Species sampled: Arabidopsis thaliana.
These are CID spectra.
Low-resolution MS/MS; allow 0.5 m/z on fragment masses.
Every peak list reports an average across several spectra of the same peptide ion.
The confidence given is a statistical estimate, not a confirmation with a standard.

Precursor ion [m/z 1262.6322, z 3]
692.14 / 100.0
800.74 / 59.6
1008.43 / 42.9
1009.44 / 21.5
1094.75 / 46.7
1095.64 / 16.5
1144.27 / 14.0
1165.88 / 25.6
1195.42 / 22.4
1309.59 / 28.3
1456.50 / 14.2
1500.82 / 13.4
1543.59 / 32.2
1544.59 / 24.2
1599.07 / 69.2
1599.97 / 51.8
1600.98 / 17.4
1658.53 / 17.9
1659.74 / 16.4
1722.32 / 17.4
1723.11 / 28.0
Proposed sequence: (itraq8)-YRPAVPILSVVVPVMTTDSFDWSC(cam)SDESPAR
Est. probability: 0.90
Other contenders: none
Monoisotopic mass: 3784.8747 Da; Bond coverage: 8 of 30
Peak annotations: 1008.43 y9 | 1009.44 y9 iso1 | 1094.75 y19 2+ | 1144.27 y20 2+ | 1165.88 b19 2+ | 1309.59 y11 | 1456.50 y12 | 1543.59 y13 | 1544.59 y13 iso1 | 1599.07 b12 | 1599.97 b12 iso1 | 1658.53 y14 | 1722.32 b28 2+